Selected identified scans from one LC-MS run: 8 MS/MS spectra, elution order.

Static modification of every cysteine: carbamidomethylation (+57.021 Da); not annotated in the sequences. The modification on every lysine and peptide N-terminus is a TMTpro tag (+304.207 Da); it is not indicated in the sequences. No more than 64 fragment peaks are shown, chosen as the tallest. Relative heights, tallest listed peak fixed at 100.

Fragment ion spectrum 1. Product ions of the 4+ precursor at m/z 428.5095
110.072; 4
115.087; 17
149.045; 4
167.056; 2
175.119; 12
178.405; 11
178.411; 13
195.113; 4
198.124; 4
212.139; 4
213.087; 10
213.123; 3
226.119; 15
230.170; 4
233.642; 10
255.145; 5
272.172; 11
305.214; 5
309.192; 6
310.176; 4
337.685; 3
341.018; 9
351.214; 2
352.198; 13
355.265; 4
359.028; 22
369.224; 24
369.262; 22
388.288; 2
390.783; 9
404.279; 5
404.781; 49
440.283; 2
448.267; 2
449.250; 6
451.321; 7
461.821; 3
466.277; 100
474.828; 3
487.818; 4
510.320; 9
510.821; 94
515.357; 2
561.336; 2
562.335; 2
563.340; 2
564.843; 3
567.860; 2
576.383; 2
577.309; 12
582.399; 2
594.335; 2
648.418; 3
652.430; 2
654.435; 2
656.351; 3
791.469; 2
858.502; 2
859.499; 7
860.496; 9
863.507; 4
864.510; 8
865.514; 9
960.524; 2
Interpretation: KAPDPQPPPR
Posterior probability: 0.99
Formula: C65[13C]14H129N17[15N]4O20
Monoisotopic mass: 1710.0074 Da
Cleavages seen: 8 of 9
What each peak is:
- 175.12: y1
- 272.17: y2
- 369.22: y3
- 466.28: y4
- 233.64: y4++
- 594.34: y5
- 369.26: b1++
- 404.78: b2++
- 510.82: b4++
- 255.15: y2-NH3
- 351.21: y3-H2O
- 352.20: y3-NH3
- 448.27: y4-H2O
- 449.25: y4-NH3
- 577.31: y5-NH3
- 337.69: y6-NH3++
- 195.11: int. PP
- 198.12: int. PQ-CO
- 213.09: int. PD
- 226.12: int. PQ
- 305.21: whole tag

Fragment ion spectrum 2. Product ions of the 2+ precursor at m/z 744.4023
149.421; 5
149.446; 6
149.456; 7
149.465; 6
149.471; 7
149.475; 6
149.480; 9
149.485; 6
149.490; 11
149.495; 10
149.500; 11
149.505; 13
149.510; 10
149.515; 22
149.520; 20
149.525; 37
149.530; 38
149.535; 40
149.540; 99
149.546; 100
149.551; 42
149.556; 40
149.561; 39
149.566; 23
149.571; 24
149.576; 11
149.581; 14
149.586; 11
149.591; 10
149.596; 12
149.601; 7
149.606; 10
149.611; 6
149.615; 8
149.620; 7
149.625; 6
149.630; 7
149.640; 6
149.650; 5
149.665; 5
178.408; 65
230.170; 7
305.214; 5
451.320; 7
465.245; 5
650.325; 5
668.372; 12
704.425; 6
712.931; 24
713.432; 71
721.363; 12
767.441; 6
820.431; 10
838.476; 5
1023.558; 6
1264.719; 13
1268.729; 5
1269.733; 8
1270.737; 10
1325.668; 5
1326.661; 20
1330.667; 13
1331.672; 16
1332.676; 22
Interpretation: CGQAVCGK
Posterior probability: 0.90
Formula: C49[13C]14H108N14[15N]4O18S2
Monoisotopic mass: 1486.7881 Da
Cleavages seen: 5 of 7
What each peak is:
- 451.32: y1
- 668.37: y3
- 767.44: y4
- 838.48: y5
- 1023.56: y7
- 465.25: b1
- 650.33: b3
- 721.36: b4
- 820.43: b5
- 305.21: whole tag

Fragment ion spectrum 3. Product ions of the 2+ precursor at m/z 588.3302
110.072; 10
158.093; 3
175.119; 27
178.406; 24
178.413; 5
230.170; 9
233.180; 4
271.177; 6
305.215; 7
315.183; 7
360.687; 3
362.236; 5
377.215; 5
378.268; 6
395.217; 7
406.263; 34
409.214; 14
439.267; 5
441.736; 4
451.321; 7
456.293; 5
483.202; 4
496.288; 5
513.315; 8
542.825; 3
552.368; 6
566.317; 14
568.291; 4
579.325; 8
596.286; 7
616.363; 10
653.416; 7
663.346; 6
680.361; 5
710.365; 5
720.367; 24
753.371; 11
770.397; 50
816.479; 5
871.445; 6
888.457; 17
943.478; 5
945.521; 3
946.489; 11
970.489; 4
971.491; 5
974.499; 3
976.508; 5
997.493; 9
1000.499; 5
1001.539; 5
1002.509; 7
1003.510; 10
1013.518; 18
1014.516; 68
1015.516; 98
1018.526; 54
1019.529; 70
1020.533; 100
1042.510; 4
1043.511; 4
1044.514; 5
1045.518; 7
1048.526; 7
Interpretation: TPCGPALR
Posterior probability: 0.99
Formula: C44[13C]7H87N13[15N]2O14S
Monoisotopic mass: 1174.6453 Da
Cleavages seen: 5 of 7
What each peak is:
- 175.12: y1
- 456.29: y4
- 513.32: y5
- 770.40: y7
- 406.26: b1
- 663.35: b3
- 720.37: b4
- 888.46: b6
- 1001.54: b7
- 158.09: y1-NH3
- 271.18: y2-NH3
- 439.27: y4-NH3
- 496.29: y5-NH3
- 753.37: y7-NH3
- 378.27: a1
- 579.33: p-H2O++
- 483.20: int. PCGPA
- 596.29: int. PCGPAL
- 305.22: whole tag

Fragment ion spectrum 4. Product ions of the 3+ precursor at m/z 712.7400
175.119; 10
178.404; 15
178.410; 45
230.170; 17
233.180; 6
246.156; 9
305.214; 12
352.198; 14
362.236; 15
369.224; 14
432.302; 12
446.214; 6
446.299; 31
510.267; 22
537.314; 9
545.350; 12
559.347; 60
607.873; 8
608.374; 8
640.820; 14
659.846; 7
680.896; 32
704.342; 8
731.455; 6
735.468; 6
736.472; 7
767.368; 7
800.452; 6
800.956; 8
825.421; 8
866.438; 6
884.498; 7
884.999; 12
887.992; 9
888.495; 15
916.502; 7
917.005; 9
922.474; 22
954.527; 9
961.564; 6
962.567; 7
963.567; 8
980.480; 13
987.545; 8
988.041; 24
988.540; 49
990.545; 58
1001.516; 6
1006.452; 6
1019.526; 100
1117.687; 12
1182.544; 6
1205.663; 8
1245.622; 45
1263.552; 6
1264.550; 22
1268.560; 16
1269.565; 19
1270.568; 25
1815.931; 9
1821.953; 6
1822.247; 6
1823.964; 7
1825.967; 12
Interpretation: GPKPEPPGSGSPAPPR
Posterior probability: 0.99
Formula: C83[13C]14H156N22[15N]4O27
Monoisotopic mass: 2135.1984 Da
Cleavages seen: 8 of 15
What each peak is:
- 175.12: y1
- 369.22: y3
- 537.31: y5
- 825.42: y9
- 922.47: y10
- 1019.53: y11
- 510.27: y11++
- 1245.62: y13
- 887.99: y15++
- 362.24: b1
- 446.30: b3++
- 1117.69: b5
- 559.35: b5++
- 607.87: b6++
- 800.45: b11++
- 884.50: b13++
- 352.20: y3-NH3
- 1001.52: y11-H2O
- 305.21: whole tag
- 608.37: b6++ 13C
- 800.96: b11++ 13C
- 885.00: b13++ 13C
- 888.50: y15++ 13C

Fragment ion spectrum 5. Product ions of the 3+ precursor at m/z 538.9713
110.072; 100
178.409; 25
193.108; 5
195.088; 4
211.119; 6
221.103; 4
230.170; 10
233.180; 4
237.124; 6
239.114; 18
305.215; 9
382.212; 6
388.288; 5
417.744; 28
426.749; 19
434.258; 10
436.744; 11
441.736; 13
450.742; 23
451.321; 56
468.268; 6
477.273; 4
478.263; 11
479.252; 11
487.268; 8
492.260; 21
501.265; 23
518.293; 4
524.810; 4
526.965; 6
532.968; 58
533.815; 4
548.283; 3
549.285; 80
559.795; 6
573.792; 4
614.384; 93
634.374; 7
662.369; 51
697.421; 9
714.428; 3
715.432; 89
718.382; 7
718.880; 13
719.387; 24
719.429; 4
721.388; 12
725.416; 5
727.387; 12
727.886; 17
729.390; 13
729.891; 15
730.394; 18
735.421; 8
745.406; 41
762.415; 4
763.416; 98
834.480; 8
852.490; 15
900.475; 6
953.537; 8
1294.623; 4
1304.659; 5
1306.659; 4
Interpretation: EDITHTYK
Posterior probability: 0.99
Formula: C60[13C]14H117N13[15N]4O22
Monoisotopic mass: 1613.8910 Da
Cleavages seen: 7 of 7
What each peak is:
- 451.32: y1
- 614.38: y2
- 715.43: y3
- 852.49: y4
- 426.75: y4++
- 953.54: y5
- 477.27: y5++
- 533.82: y6++
- 434.26: b1
- 549.29: b2
- 662.37: b3
- 763.42: b4
- 900.48: b5
- 450.74: b5++
- 501.27: b6++
- 697.42: y3-H2O
- 834.48: y4-H2O
- 417.74: y4-H2O++
- 468.27: y5-H2O++
- 524.81: y6-H2O++
- 745.41: b4-H2O
- 441.74: b5-H2O++
- 492.26: b6-H2O++
- 573.79: b7-H2O++
- 634.37: a3
- 735.42: a4
- 532.97: p-H2O+++
- 211.12: int. TH-CO
- 221.10: int. TH-H2O
- 239.11: int. TH
- 110.07: immonium H
- 305.22: whole tag

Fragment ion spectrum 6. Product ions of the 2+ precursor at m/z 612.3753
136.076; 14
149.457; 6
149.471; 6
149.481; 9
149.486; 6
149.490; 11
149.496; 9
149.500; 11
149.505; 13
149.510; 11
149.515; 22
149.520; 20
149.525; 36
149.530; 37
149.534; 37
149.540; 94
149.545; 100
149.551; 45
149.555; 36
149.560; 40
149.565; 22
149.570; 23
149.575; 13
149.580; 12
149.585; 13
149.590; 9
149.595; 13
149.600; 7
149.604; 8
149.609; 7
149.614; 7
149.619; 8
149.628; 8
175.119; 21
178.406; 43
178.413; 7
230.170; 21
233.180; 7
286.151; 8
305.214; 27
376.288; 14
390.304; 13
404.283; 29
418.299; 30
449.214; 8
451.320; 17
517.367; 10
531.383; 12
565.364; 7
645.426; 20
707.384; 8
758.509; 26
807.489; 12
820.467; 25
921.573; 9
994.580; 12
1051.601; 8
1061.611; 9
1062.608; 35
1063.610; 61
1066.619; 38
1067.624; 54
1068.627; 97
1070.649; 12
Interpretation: VIAGLYQR
Posterior probability: 0.90
Formula: C50[13C]7H95N13[15N]2O14
Monoisotopic mass: 1222.7358 Da
Cleavages seen: 6 of 7
What each peak is:
- 175.12: y1
- 707.38: y6
- 820.47: y7
- 404.28: b1
- 517.37: b2
- 645.43: b4
- 758.51: b5
- 921.57: b6
- 286.15: y2-NH3
- 449.21: y3-NH3
- 376.29: a1
- 136.08: immonium Y
- 305.21: whole tag

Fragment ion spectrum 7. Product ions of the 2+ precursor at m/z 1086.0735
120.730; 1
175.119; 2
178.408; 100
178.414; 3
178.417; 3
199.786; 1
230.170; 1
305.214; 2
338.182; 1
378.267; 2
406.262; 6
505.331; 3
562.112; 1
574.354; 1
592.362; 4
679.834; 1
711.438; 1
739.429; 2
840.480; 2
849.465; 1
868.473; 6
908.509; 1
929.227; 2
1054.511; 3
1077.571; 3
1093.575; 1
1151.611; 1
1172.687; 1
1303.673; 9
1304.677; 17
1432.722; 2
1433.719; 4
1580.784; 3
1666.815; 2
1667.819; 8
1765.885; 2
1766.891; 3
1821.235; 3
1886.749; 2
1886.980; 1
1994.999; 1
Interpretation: TVSFEPGGANAAGSALVYR
Posterior probability: 0.90
Formula: C90[13C]7H152N24[15N]2O30
Monoisotopic mass: 2170.1343 Da
Cleavages seen: 7 of 18
What each peak is:
- 175.12: y1
- 338.18: y2
- 1303.67: y14
- 1432.72: y15
- 1666.82: y17
- 1765.89: y18
- 406.26: b1
- 505.33: b2
- 592.36: b3
- 739.43: b4
- 868.47: b5
- 574.35: b3-H2O
- 378.27: a1
- 711.44: a4
- 840.48: a5
- 1077.57: p-NH3++
- 305.21: whole tag
- 1766.89: y18 13C

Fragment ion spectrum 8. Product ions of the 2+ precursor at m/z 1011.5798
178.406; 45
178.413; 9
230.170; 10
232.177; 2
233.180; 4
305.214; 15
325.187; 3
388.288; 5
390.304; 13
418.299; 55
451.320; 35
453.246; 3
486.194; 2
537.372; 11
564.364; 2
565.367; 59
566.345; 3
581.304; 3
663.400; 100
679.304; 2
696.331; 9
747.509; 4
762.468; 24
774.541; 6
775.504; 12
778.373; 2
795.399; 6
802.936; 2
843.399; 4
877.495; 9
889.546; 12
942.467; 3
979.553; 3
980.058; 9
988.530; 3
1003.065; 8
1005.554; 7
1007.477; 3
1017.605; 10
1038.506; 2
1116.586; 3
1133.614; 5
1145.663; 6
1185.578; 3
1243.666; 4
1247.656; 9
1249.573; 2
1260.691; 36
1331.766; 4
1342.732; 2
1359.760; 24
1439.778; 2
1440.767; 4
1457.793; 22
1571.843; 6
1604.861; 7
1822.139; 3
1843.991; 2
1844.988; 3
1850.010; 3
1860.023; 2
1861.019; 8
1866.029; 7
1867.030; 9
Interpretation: LFPLNQQDVPDK
Posterior probability: 0.99
Formula: C80[13C]14H150N18[15N]4O26
Monoisotopic mass: 2021.1443 Da
Cleavages seen: 10 of 11
What each peak is:
- 451.32: y1
- 566.35: y2
- 663.40: y3
- 762.47: y4
- 877.50: y5
- 1005.55: y6
- 1133.61: y7
- 1247.66: y8
- 1457.79: y10
- 1604.86: y11
- 802.94: y11++
- 418.30: b1
- 565.37: b2
- 775.50: b4
- 889.55: b5
- 1017.61: b6
- 1145.66: b7
- 1260.69: b8
- 1359.76: b9
- 1571.84: b11
- 988.53: y6-NH3
- 1116.59: y7-NH3
- 1440.77: y10-NH3
- 1243.67: b8-NH3
- 1342.73: b9-NH3
- 1439.78: b10-NH3
- 390.30: a1
- 537.37: a2
- 747.51: a4
- 1331.77: a9
- 1003.07: p-NH3++
- 325.19: int. PLN
- 453.25: int. PLNQ
- 486.19: int. NQQD
- 581.30: int. PLNQQ
- 696.33: int. PLNQQD
- 305.21: whole tag

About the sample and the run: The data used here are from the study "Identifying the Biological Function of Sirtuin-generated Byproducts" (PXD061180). Taxon: Homo sapiens. The study asks whether O-acetyl-ADP-ribose, a byproduct of sirtuin deacetylation, and related metabolites bind proteins. HCT116 cell lysates were treated with water or each metabolite, heated over a temperature gradient, and the soluble proteome was quantified in one TMTpro multiplex using a proteome integral solubility (PISA) assay. The runs are basic reversed-phase fractions of that single multiplex. Experimental condition: strain: HCT116; material: cell lysate; extract: soluble fraction after 48-58 °C heat gradient; multiplexed treatments: water control, O-acetyl-ADP-ribose, ADP-ribose, nicotinamide, NAD, AMP (1 mM each). The digesting enzyme was trypsin. Run on Orbitrap Fusion Lumos, fragmented with HCD.